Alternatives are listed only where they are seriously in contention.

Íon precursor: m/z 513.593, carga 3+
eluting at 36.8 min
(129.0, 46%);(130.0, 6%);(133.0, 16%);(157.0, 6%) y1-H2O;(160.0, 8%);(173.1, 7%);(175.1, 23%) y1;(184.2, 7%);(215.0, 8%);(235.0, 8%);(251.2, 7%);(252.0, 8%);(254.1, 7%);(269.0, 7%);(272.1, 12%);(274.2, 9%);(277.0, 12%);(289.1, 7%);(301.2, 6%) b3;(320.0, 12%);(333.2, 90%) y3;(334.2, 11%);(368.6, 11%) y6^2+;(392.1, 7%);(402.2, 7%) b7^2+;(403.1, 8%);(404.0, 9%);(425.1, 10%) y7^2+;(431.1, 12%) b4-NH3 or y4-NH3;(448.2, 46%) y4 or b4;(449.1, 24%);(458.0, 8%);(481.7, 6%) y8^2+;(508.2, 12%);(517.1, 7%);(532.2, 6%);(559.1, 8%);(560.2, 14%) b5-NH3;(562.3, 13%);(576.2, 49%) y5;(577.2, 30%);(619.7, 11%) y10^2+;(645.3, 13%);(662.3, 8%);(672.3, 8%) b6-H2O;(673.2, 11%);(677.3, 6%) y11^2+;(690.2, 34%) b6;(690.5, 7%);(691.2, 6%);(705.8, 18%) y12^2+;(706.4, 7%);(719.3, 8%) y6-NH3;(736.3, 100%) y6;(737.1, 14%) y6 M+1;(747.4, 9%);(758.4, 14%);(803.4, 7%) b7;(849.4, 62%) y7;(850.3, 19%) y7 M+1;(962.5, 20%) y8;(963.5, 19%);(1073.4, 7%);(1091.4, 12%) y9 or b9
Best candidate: KGDFELLC[+57.0215]KDGTR
Chance of being right: 0.99
PTMs: carbamidomethylation on C8 | Molecular formula: C65H107N19O22S | Intensity explained: 58% | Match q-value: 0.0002 | Order not fixed by the main ion series: F4-E5, K9-D10, G11-T12

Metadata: Digestion was done with trypsin. Fragmentation was done with HCD. Low-resolution MS/MS; allow 0.5 m/z on fragment masses.